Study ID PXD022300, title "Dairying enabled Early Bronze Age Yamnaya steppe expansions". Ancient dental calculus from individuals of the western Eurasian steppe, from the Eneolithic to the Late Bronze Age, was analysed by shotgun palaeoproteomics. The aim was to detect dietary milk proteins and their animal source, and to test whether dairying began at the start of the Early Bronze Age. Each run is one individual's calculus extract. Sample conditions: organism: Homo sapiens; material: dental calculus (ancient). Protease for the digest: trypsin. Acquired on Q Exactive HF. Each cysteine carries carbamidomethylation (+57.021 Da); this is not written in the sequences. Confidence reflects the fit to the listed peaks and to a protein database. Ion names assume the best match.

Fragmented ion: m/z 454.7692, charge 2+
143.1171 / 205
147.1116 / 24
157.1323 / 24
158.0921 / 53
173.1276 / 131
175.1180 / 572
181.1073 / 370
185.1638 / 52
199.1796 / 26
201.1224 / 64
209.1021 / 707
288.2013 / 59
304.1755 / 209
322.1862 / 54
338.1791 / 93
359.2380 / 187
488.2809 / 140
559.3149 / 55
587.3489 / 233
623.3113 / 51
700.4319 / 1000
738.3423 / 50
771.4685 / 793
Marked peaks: 175.1180 y(1) +R | 288.2013 y(2) +L | 359.2380 y(3) +A | 488.2809 y(4) +E | 587.3489 y(5) +V | 700.4319 y(6) +L | 771.4685 y(7) +A | 209.1021 b(2) +HA | 322.1862 b(3) +L | 158.0921 y(1)-NH3 | 304.1755 b(3)-H2O | 181.1073 a(2)
ID: HALVEALR (confidence 0.99)
Formula: C40H69N13O11; Mass error: -0.1 ppm; Intensity explained: 85%; Bond coverage: 7 of 7; Observed mass: 907.524 Da; Order not shown by the fragments: none